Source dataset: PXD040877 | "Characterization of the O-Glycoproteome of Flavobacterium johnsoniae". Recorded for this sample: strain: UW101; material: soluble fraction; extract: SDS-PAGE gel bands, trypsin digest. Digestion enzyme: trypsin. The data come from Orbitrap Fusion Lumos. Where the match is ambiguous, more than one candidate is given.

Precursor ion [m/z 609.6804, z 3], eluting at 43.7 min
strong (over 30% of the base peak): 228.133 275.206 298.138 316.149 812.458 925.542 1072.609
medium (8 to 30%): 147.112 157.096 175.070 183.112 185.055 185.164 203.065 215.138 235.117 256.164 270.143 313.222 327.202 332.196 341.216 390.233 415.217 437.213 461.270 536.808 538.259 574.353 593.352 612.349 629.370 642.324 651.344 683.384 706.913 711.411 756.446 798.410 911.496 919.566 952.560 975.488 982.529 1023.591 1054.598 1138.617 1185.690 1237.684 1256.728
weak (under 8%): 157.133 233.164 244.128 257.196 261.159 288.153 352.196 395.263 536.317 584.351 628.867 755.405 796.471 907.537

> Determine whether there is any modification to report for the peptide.
Yes. Present: deamidation on N15.

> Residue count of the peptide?
It contains 17 residues.

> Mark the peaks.
147.11 y1 +K
275.21 y2 +K
390.23 y3 +N[Deamidated]
461.27 y4 +A
574.35 y5 +L
711.41 y6 +H
812.46 y7 +T
925.54 y8 +L
1072.61 y9 +F
536.81 y9 2+
1185.69 y10 +L
593.35 y10 2+
1256.73 y11 +A
628.87 y11 2+
706.91 y13 2+ +GV
756.45 y14 2+ +V
203.07 b2 +DS
316.15 b3 +L
415.22 b4 +V
257.20 y2-H2O
907.54 y8-H2O
1054.60 y9-H2O
185.06 b2-H2O
298.14 b3-H2O
175.07 a2
288.15 a3
157.10 VG internal
215.14 LT internal
228.13 GVA internal
233.16 LF-CO internal
244.13 N[Deamidated]K internal
256.16 VGV internal
261.16 LF internal
327.20 VGVA internal
332.20 ALF internal
341.22 GVAL internal
352.20 LTH internal
437.21 HLAN[Deamidated] internal

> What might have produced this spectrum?
DSLVGVALFLTHLAN[Deamidated]KK
Probability: 99%
Lower-ranked matches: none found

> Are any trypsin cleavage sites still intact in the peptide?
Missed cleavage count: 1; located after K16.

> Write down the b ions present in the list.
b2, b3 and b4.

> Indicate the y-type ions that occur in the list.
y1, y2, y3, y4, y5, y6, y7, y8, y9, y10, y11, y13 and y14.

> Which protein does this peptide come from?
Phosphomannomutase (Fjoh_4504, A5FBA9), residues 347 to 363.